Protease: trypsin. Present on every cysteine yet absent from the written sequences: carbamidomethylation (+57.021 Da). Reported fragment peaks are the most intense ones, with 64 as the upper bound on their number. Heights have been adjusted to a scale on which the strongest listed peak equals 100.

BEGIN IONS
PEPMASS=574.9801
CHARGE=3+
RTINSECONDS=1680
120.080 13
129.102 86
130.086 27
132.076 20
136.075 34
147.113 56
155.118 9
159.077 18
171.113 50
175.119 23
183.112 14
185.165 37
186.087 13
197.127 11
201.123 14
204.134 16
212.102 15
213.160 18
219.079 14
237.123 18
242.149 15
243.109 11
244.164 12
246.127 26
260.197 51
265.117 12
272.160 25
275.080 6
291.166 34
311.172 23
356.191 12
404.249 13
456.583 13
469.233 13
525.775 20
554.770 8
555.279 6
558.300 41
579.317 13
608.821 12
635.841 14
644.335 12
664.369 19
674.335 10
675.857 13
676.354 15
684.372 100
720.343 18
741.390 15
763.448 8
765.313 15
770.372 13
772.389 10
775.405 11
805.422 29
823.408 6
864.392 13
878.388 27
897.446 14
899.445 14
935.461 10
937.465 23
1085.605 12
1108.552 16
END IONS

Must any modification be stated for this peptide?
No, none to report.

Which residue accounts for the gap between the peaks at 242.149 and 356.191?
The peaks are 114.042 apart, matching asparagine (N) with residue mass 114.043.

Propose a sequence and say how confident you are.
IGANPNANGGVIRNDLK (prob. 0.99)

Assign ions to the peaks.
684.37 (y13^2+), 129.10 (y1-H2O), 147.11 (y1), 260.20 (y2), 171.11 (b2), 805.42 (y16^2+), 130.09 (y1-NH3), 676.35 (y13-NH3^2+ M+1), 242.15 (b3), 741.39 (y14^2+), 635.84 (y12^2+), 675.86 (y13-NH3^2+), 1085.61 (y10), 356.19 (b4), 243.11 (int GAN)

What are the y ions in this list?
y1, y2, y10, y12, y13, y14 and y16.

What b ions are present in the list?
b2, b3 and b4.

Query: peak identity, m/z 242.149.
What appears at m/z 242.149 is b3, namely the first 3 residues (IGA), charge 1+.

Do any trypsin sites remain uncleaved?
n = 1; after R13.